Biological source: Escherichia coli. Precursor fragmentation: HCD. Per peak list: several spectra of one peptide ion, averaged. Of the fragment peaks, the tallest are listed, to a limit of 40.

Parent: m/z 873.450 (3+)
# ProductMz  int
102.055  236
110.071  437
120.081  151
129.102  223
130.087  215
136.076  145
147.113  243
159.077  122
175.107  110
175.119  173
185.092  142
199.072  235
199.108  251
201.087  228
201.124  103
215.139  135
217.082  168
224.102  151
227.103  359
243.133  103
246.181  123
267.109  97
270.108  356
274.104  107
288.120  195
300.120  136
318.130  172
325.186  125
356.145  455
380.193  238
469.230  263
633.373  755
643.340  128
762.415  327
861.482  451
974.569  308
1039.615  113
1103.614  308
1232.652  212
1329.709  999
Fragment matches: 110.071 (H immonium); 147.113 (y1+); 380.193 (b3+); 102.055 (E immonium); 129.102 (y1-H2O+); 130.087 (y1-NH3+); 120.081 (F immonium); 136.076 (Y immonium); 215.139 (a2+); 246.181 (y2+); 1039.615 (y9+); 243.133 (b2+)
Suggested sequence: IEHFQGALNN[+0.9840]GPHYPLNILQDVK, 0.50; IEHFQGALN[+0.9840]NGPHYPLNILQDVK, 0.10; anything else, 0.40